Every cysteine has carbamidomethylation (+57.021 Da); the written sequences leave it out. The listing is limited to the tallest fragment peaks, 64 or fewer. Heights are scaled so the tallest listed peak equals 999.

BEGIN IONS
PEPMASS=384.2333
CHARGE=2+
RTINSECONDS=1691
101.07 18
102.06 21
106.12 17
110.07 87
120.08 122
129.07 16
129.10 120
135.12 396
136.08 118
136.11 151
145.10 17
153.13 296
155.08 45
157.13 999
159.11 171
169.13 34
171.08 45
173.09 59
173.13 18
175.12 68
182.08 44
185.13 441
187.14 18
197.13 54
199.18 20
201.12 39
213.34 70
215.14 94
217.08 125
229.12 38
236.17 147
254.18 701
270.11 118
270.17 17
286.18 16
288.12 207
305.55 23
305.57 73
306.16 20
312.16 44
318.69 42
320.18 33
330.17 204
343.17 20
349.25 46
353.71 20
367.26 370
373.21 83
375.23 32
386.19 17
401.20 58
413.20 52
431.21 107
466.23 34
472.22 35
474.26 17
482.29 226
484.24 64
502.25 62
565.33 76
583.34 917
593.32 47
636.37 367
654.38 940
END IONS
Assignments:
ion	m/z
y1 +K(+6)	153.13
y2 +T	254.18
y3 +L	367.26
y4 +D	482.29
y5 +T	583.34
y6 +A	654.38
b2 +LA	185.13
b3 +T	286.18
b4 +D	401.20
y1-H2O	135.12
y1-NH3	136.11
y2-H2O	236.17
y3-H2O	349.25
y5-H2O	565.33
y6-H2O	636.37
y6-H2O²⁺	318.69
a2	157.13
a4	373.21
p-H2O²⁺	375.23
int(AT-CO)	145.10
int(AT-H2O)	155.08
int(AT)	173.09
int(LT-CO)	187.14
int(LT-H2O)	197.13
int(DL-CO)	201.12
int(LT)	215.14
int(TD)	217.08
int(DL)	229.12
int(ATD-H2O)	270.11
int(ATD)	288.12
int(TDL-H2O)	312.16
int(TDL)	330.17
int(TDLT)	431.21
Putative peptide: LATDLTK(+6)
Est. probability: 99%
Competing matches: n/a
Precursor mass error: -1.5 ppm | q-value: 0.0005 | From protein: Albumin (Alb, P07724) | Taxon: Mus musculus | Precursor neutral mass: 766.452 Da | Residues the ladder does not order: none

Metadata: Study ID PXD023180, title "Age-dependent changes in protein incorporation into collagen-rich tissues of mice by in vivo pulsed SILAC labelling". The sample was taken from Mus musculus. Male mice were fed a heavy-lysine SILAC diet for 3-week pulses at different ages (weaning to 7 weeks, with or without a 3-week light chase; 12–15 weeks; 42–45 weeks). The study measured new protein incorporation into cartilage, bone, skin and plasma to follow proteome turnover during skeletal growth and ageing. The sample: treatment: pulsed SILAC heavy lysine diet. Proteins were cut into peptides with trypsin. Spectra were acquired by HCD fragmentation.